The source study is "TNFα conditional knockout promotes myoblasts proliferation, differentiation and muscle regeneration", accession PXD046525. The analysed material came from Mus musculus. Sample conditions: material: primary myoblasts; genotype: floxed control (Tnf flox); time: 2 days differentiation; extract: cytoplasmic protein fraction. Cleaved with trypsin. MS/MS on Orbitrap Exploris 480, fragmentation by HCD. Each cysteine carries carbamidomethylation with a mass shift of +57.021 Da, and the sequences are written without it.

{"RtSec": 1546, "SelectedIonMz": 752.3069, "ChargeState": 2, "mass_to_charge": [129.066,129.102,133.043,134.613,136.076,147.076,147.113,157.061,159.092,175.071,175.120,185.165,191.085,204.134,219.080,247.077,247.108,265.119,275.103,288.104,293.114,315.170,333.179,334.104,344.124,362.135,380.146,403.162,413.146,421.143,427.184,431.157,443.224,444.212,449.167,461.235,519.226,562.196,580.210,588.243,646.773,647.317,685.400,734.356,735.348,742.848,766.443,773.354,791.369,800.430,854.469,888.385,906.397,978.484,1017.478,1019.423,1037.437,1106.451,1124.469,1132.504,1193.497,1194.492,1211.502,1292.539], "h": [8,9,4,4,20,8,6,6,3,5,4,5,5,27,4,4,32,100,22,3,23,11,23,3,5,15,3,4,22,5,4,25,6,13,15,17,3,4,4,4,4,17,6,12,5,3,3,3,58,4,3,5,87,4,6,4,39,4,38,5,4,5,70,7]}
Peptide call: EYSSMDGSWQEGK
ID confidence: very high
Formula: C63H90N16O25S | Calculated mass: 1502.5984 Da | Share of listed intensity explained: 78% | Bond coverage: 10 of 12 | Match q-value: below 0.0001 | Protein: Sphingosine-1-phosphate lyase 1 (Sgpl1, Q8R0X7) | Protein's organism: Mus musculus | Precursor neutral mass: 1502.599 Da | Residues the ladder does not order: E1-Y2, G7-S8
Fragment matches:
129.10,y1-H2O
136.08,Y immonium
147.08,int(SS-CO)
147.11,y1
157.06,int(SS-H2O)
159.09,W immonium
175.07,int(SS)
191.09,int(SM-CO)
204.13,y2
219.08,int(SM)
247.08,int(MD)
265.12,a2
275.10,b2-H2O
293.11,b2
315.17,y3-H2O
333.18,y3
362.14,b3-H2O
380.15,b3
443.22,y4-H2O
444.21,y4-NH3
449.17,b4-H2O
461.24,y4
519.23,y9^2
580.21,b5-H2O
647.32,y5
773.35,y7-H2O
791.37,y7
888.39,y8-H2O
906.40,y8
1019.42,y9-H2O
1037.44,y9
1106.45,y10-H2O
1124.47,y10
1193.50,y11-H2O
1194.49,y11-H2O+i
1211.50,y11